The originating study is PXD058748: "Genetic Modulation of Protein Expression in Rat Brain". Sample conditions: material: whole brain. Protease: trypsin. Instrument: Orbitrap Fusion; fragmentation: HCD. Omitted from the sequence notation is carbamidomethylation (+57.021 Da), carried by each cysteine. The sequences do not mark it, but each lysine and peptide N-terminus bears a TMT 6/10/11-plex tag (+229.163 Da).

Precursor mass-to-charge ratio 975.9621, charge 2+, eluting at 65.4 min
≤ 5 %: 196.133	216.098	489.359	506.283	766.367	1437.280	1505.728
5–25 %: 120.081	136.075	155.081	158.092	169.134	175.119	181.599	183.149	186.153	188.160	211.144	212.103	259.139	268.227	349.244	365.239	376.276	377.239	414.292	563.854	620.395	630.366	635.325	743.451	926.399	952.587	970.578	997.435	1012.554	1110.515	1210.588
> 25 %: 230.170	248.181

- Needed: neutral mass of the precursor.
  A neutral mass of 1949.910 Da follows from (m/z − 1.00728) × 2.

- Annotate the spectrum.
  175.12 → y1
377.24 → b1
506.28 → b2
635.33 → b3
766.37 → b4
926.40 → b5
997.44 → b6
1110.52 → b7
158.09 → y1-NH3
259.14 → y2-NH3
349.24 → a1
120.08 → F immonium
230.17 → tag ion

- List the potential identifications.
  FEEMCALVMGMFTR [high]